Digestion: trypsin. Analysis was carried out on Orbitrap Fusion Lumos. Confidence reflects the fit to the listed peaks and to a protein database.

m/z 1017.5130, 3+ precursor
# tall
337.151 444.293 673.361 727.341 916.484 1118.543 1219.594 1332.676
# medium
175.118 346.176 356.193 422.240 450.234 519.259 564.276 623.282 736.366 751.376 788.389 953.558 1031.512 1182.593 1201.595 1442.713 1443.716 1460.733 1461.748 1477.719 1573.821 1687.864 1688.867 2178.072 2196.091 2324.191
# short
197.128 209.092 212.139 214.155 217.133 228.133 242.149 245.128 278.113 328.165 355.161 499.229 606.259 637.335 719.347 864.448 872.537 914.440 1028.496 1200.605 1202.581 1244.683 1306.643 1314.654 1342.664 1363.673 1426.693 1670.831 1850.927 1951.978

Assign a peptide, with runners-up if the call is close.
[-17.0265]-QPQLNYKPFTYNIQLTSDKDNDAVVR
Reliability: 99%
Other candidates: none

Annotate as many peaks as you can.
- 175.118: y1+
- 444.293: y4+
- 673.361: y6+
- 788.389: y7+
- 916.484: y8+
- 1031.512: y9+
- 1118.543: y10+
- 1219.594: y11+
- 1332.676: y12+
- 1460.733: y13+
- 1573.821: y14+
- 1687.864: y15+
- 1850.927: y16+
- 1951.978: y17+
- 2196.091: y19+
- 2324.191: y20+
- 209.092: b2+
- 337.151: b3+
- 450.234: b4+
- 564.276: b5+
- 727.341: b6+
- 1200.605: b10+
- 1363.673: b11+
- 1477.719: b12+
- 1314.654: y12-H2O+
- 1442.713: y13-H2O+
- 1443.716: y13-NH3+
- 1670.831: y15-NH3+
- 2178.072: y19-H2O+
- 1461.748: y25-NH3++
- 1182.593: b10-H2O+
- 422.240: a4+
- 214.155: int. QL-CO
- 217.133: int. PF-CO
- 228.133: int. LN
- 242.149: int. QL
- 245.128: int. PF
- 278.113: int. NY
- 328.165: int. PFT-H2O
- 346.176: int. PFT
- 356.193: int. QLN
- 519.259: int. QLNY
- 623.282: int. PFTYN
- 736.366: int. PFTYNI
- 1688.867: y15+ iso1